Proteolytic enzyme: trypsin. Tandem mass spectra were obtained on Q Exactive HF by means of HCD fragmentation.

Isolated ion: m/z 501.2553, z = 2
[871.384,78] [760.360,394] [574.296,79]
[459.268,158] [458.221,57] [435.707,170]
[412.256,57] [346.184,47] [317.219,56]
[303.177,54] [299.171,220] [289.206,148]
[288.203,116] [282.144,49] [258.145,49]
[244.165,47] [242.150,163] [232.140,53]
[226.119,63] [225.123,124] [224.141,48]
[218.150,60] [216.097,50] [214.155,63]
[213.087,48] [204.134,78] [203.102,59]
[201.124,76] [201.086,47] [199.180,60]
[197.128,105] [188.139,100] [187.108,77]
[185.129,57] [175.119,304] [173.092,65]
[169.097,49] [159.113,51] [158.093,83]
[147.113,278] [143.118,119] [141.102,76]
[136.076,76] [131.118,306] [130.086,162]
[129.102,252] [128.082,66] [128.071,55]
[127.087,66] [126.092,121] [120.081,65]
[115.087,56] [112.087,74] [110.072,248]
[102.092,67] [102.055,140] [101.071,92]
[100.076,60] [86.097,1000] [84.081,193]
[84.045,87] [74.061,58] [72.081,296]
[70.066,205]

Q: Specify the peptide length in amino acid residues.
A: Length: 9 residues.

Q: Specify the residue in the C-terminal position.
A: It is arginine (R).

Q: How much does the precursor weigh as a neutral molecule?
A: Take the m/z, subtract 1.00728, multiply what remains by 2, and you get 1000.496 Da.

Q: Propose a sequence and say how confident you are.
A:
* LQGEDLNGR [secure, 99%]

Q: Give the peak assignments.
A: y1 = 175.119 | y2 = 232.140 | y3 = 346.184 | y4 = 459.268 | y5 = 574.296 | y7 = 760.360 | b2 = 242.150 | b3 = 299.171 | y1-NH3 = 158.093 | y8-NH3 = 871.384 | y8-H2O²⁺ = 435.707 | b2-H2O = 224.141 | b2-NH3 = 225.123 | b3-NH3 = 282.144 | a2 = 214.155 | E-H2O immonium = 84.045 | L/I immonium = 86.097 | Q immonium = 101.071 | E immonium = 102.055 | R-NH3 immonium = 112.087

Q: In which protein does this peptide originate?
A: Probable splicing factor, arginine/serine-rich 2 (rsp-2, Q23120, Caenorhabditis elegans), residues 169 to 177.